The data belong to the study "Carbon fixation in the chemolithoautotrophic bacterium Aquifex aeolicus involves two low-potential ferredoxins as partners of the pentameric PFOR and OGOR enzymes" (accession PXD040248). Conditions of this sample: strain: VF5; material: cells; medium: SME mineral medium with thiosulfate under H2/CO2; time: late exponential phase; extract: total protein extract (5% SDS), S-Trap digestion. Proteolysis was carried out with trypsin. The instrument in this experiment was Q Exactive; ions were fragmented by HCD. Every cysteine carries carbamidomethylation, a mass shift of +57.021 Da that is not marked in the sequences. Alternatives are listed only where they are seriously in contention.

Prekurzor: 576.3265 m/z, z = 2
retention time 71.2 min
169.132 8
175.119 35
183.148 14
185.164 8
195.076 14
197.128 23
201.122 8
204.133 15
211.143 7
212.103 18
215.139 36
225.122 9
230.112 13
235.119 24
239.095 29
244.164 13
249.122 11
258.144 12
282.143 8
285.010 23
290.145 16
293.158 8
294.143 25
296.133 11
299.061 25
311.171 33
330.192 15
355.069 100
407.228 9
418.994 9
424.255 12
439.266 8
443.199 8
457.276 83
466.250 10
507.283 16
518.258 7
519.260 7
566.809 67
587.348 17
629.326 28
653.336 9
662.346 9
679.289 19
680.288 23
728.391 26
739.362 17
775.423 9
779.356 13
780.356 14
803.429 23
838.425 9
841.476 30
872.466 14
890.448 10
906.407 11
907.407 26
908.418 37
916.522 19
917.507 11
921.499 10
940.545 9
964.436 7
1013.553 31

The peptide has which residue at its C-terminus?
That is lysine (K).

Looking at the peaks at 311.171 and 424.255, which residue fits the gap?
Subtraction gives 113.084, which matches the residue mass of leucine or isoleucine (L/I) (113.084).

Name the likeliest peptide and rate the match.
NPVLVGDPGVGK - 0.99

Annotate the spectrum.
b2-NH3 (195.08) | y2 (204.13) | b2 (212.10) | b3-H2O (293.16) | b3-NH3 (294.14) | b3 (311.17) | b4-NH3 (407.23) | b4 (424.26) | y5 (457.28) | y7 (629.33) | y8 (728.39) | y9 (841.48) | y10 (940.55)